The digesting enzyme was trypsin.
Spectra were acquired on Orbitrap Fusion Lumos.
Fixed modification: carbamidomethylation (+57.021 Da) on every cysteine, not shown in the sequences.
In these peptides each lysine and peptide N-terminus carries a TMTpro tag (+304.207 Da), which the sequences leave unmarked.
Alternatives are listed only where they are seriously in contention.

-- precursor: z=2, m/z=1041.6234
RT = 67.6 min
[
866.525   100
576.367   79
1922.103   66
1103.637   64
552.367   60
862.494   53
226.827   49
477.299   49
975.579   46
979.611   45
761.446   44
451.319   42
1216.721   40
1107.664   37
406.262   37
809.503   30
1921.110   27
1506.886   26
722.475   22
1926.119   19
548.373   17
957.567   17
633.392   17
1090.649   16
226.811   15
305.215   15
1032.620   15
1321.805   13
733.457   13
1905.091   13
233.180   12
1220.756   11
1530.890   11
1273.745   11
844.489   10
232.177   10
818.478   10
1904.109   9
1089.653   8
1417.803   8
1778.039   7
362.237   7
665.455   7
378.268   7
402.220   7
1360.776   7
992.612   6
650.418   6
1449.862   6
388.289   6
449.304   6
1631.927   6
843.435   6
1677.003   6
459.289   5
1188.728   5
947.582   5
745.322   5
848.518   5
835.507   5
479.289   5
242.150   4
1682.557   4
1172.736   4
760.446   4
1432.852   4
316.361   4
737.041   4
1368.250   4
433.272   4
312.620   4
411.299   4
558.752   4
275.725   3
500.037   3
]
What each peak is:
y1 +K: 451.319
y2 +T: 552.367
y3 +I: 665.455
y4 +G: 722.475
y5 +S: 809.503
y6 +G: 866.525
y7 +I: 979.611
y8 +Q: 1107.664
y9 +I: 1220.756
y10 +T: 1321.805
y11 +Q: 1449.862
y12 +G: 1506.886
y14 +AV: 1677.003
b1 +T: 406.262
b2 +A: 477.299
b3 +V: 576.367
b4 +G: 633.392
b5 +Q: 761.446
b6 +T: 862.494
b7 +I: 975.579
b8 +Q: 1103.637
b9 +I: 1216.721
b10 +G: 1273.745
b11 +S: 1360.776
b12 +G: 1417.803
b13 +I: 1530.890
b14 +T: 1631.927
y6-H2O: 848.518
y8-H2O: 1089.653
y8-NH3: 1090.649
b2-H2O: 459.289
b6-H2O: 844.489
b7-H2O: 957.567
a1: 378.268
a2: 449.304
a3: 548.373
a5: 733.457
a7: 947.582
a9: 1188.728
precursor-H2O++: 1032.620
int. IQ: 242.150
tag ion: 305.215
Putative peptide: TAVGQTIQIGSGITK (confidence 0.99)
Chemical formula: C79[13C]14H162N20[15N]4O28
Intensity explained: 75%
Cleavages seen: 14 of 14
Neutral mass: 2081.232 Da